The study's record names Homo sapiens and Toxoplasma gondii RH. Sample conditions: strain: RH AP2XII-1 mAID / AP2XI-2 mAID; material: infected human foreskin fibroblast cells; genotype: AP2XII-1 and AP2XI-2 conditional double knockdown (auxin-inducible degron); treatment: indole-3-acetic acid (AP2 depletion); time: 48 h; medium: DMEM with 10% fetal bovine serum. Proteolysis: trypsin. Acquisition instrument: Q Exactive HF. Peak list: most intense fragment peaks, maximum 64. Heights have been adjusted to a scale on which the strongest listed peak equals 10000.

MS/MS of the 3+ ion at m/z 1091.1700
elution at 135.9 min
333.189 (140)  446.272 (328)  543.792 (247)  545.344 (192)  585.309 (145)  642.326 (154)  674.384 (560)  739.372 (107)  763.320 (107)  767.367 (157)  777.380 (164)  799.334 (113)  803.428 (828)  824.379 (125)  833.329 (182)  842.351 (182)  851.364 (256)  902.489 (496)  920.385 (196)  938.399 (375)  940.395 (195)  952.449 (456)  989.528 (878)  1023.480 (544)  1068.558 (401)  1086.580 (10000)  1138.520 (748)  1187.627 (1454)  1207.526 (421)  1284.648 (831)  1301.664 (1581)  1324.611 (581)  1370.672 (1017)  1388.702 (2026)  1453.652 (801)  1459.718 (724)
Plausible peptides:
#1 SLSPSSHAGQADSVEDDEASNTPSVEEVLTGR - 0.99
Modifications: none | Molecular formula: C132H211N39O58 | Theoretical neutral mass: 3270.4760 Da | Mass error: +3.7 ppm | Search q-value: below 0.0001 | Protein's organism: Toxoplasma gondii | Observed mass: 3270.488 Da
Assigned peaks: 333.19 = y3 | 446.27 = y4 | 545.34 = y5 | 674.38 = y6 | 803.43 = y7 | 902.49 = y8 | 989.53 = y9 | 1086.58 = y10 | 543.79 = y10^2 | 1187.63 = y11 | 1301.66 = y12 | 1388.70 = y13 | 1459.72 = y14 | 767.37 = b8 | 824.38 = b9 | 952.45 = b10 | 1023.48 = b11 | 1138.52 = b12 | 1324.61 = b14 | 1453.65 = b15 | 842.35 = b17^2 | 1068.56 = y10-H2O | 585.31 = y11-H2O^2 | 1284.65 = y12-NH3 | 642.33 = y12-H2O^2 | 1370.67 = y13-H2O | 1207.53 = b13-H2O | 739.37 = a8